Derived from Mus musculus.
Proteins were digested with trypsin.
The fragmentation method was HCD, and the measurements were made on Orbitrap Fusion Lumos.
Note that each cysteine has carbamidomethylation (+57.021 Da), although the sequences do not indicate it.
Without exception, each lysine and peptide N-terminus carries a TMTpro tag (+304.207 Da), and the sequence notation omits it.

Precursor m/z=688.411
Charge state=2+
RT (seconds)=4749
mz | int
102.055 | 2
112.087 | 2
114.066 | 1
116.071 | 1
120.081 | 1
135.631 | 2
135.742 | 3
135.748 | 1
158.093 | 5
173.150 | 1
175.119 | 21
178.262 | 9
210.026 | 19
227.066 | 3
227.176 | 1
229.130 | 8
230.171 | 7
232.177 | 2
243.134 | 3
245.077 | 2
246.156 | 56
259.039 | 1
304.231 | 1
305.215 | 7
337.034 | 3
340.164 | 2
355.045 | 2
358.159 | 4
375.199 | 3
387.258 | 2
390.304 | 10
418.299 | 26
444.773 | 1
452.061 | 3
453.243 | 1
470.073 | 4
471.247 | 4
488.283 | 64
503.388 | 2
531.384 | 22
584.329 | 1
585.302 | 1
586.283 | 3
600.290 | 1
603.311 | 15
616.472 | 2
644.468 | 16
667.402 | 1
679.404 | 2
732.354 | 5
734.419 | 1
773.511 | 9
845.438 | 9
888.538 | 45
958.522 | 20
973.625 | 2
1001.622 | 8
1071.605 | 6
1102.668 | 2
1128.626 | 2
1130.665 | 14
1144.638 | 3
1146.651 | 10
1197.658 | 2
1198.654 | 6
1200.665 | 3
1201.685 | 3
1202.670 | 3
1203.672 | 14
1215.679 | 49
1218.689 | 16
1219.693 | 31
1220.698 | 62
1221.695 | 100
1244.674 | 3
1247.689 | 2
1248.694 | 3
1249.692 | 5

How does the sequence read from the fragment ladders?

With a charge of 2+, the precursor at m/z 688.411 amounts to 1374.807 Da as a neutral molecule.

y ladder (C-terminus first), start = water + proton (19.018):
y1 175.119: +156.101 = R
y2 246.156: +71.037 = A
y3 375.199: +129.043 = E
y4 488.283: +113.084 = L/I
y5 603.311: +115.028 = D
y6 732.354: +129.043 = E
y7 845.438: +113.084 = L/I
y8 958.522: +113.084 = L/I
MH+ - last y ion: 417.29 = L/I with the terminal +304.21

Here is the b series, read from the N-terminus and starting from a proton (1.007):
b1 418.299: +417.292 = L/I with the terminal +304.21
b2 531.384: +113.085 = L/I
b3 644.468: +113.084 = L/I
b4 773.511: +129.043 = E
b5 888.538: +115.027 = D
b6 1001.622: +113.084 = L/I
b7 1130.665: +129.043 = E
Remaining mass between the last b ion and MH+ - H2O: 227.14 = maybe A + R, or L/I + N, or Q + V; order not shown

Peptide: LLIEDLEAR | calculated mass: 1374.804 Da. These steps cannot tell L from I.

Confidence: confident, 99%
Annotation: 102.06 -> immonium E, 112.09 -> immonium R-17, 158.09 -> y1-17, 175.12 -> y1, 227.07 -> ED-18 internal, 227.18 -> LI internal, 229.13 -> y2-17, 243.13 -> IE internal, 245.08 -> ED internal, 246.16 -> y2, 305.22 -> whole tag, 358.16 -> IED internal, 375.20 -> y3, 390.30 -> a1, 418.30 -> b1, 471.25 -> LIED internal, 488.28 -> y4, 503.39 -> a2, 531.38 -> b2, 585.30 -> y5-18, 586.28 -> y5-17, 603.31 -> y5, 616.47 -> a3, 644.47 -> b3, 679.40 -> precursor-18(2+), 732.35 -> y6, 773.51 -> b4, 845.44 -> y7, 888.54 -> b5, 958.52 -> y8, 973.63 -> a6, 1001.62 -> b6, 1102.67 -> a7, 1130.67 -> b7